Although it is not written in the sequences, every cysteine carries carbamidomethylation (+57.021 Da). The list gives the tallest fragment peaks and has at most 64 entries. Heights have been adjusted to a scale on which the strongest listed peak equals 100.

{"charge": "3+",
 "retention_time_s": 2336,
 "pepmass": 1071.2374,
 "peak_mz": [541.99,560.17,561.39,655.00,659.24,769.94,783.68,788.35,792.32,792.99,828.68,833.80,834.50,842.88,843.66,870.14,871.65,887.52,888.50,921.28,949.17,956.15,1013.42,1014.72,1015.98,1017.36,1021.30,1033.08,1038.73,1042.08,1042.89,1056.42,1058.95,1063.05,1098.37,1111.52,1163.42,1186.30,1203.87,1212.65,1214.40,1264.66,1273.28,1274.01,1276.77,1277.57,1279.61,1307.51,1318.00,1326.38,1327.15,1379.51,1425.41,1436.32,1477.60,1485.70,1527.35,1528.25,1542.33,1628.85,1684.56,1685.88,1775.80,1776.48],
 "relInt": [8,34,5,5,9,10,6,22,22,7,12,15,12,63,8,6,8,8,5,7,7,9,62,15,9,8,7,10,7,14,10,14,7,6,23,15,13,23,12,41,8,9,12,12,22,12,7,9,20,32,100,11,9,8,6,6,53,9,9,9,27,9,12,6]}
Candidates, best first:
1. KLVLNVGYSHPVEFTPEDGIEVEVPTNTK | 99%
Mass error: +14.2 ppm
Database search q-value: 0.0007
From protein: Large ribosomal subunit protein uL6 (rplF, A0A2T5IP81)
Protein's organism: Trichococcus patagoniensis
Fragment assignments: [(560.17, "y5"), (659.24, "y6"), (788.35, "y7"), (792.32, "b14²⁺"), (833.80, "b15-H2O²⁺"), (842.88, "b15²⁺"), (956.15, "b17²⁺"), (1013.42, "b18²⁺"), (1033.08, "b19-H2O²⁺"), (1042.08, "b19²⁺ or y19-H2O²⁺"), (1098.37, "b20²⁺"), (1111.52, "b10"), (1163.42, "y21²⁺ or b21²⁺"), (1212.65, "b22²⁺"), (1273.28, "y23²⁺"), (1279.61, "a12"), (1307.51, "b12"), (1327.15, "b24²⁺"), (1379.51, "y25²⁺"), (1436.32, "y26²⁺"), (1485.70, "y27²⁺"), (1542.33, "y28²⁺"), (1775.80, "y16")]

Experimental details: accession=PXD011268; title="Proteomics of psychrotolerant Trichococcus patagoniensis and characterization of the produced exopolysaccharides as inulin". Sample: Trichococcus patagoniensis. Proteins were digested with trypsin. Run on LTQ Orbitrap, fragmented with CID. Expect fragment mass errors of up to 0.5 m/z.